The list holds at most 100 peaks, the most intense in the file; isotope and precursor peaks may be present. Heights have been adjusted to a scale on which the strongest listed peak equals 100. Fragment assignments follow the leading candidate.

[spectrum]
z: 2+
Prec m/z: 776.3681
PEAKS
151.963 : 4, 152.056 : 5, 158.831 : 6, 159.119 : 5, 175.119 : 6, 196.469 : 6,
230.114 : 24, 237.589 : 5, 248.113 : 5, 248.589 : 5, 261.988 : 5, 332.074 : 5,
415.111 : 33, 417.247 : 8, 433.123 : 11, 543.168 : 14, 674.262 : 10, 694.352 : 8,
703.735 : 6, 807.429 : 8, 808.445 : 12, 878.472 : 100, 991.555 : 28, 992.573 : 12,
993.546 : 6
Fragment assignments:
y1 +R 175.119
y3 +IE 417.247
y5 +NY 694.352
y6 +L 807.429
y7 +A 878.472
y8 +L 991.555
b3 +C[+39.9949]GM 332.074
b4 +T 433.123
b6 +QL 674.262
b4-H2O 415.111
b5-H2O 543.168
internal-TQ 230.114
Rank 1: C[+39.9949]GMTQLALNYIER (moderate)
Measured neutral mass: 1550.722 Da

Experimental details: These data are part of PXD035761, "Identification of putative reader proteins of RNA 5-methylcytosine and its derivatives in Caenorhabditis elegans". Sample origin: Caenorhabditis elegans. Conditions of this sample: material: whole worm lysate, RNA bait pulldown; time: gravid adult; medium: NGM plates with E. coli HB101. Peptides were produced with trypsin as the protease. MS/MS acquired on Q Exactive. The software merged each recognised isotope cluster into one peak at charge 1.